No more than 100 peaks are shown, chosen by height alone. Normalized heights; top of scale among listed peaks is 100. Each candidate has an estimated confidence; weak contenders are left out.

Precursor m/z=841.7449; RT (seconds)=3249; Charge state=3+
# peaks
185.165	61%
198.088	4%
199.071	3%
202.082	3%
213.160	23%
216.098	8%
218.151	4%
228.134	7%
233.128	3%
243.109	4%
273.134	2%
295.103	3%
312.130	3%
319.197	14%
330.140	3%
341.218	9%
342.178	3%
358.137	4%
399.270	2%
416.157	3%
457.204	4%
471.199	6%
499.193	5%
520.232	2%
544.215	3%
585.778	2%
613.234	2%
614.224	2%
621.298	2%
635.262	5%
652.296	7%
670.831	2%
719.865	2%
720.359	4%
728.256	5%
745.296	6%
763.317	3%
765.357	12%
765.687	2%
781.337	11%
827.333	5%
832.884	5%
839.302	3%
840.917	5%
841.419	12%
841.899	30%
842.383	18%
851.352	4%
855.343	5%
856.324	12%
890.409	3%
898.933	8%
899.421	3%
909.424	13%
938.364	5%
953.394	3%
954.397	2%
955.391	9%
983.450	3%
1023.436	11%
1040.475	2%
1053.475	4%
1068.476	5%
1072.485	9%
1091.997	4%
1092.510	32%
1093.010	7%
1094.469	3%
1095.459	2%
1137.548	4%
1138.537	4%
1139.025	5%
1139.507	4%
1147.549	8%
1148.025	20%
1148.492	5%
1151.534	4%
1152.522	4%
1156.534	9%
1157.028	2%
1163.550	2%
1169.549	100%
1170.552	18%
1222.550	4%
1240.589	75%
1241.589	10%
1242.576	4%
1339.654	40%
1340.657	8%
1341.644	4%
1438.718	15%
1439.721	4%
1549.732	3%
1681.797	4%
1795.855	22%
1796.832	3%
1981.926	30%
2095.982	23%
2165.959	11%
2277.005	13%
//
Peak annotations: y9+ 1169.549, y10+ 1240.589, a2+ 185.165, y11+ 1339.654, y16+ 1981.926, b2+ 213.160, y17+ 2095.982, y15+ 1795.855, y9+ isotope 1170.552, y12+ 1438.718, y3+ 319.197, y7+ 909.424, y6+ 781.337, y18-NH3+ 2165.959, y10+ isotope 1241.589, b3+ 341.218, y8+ 1072.485, y11+ isotope 1340.657, internal QS 216.098, y5+ 652.296, internal VQ 228.134, y5-NH3+ 635.262, b9-NH3+ 1068.476, internal NQ 243.109, y12+ isotope 1439.721, internal DNQV 457.204, y2+ 218.151, internal DNQ 358.137, y18++ 1091.997, internal PYKEW[Dioxidation]D 851.352, y9-H2O+ 1151.534, internal QS-H2O 198.088, y9-NH3+ 1152.522, y6-H2O+ 763.317, internal QSN 330.140, internal NWD 416.157, internal NQV 342.178, internal SN 202.082, internal QSN-H2O 312.130, y13-NH3+ 1549.732, internal WDNQ 544.215, y12++ 719.865
Interpretation: LVQSNWDNQVVAPYKEW[Dioxidation]DTAK [0.90]
Mods: dioxidation on W17
Matched intensity: 63%
Bonds covered: 15 of 20

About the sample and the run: Organism: Sordaria macrospora. Experimental condition: strain: R19027 (wild type); genotype: wild type; genome: PRJNA391581; material: mycelium; time: 7 days; medium: BMM liquid medium; method: trypsin digestion, pH 8. The proteins underwent trypsin digestion.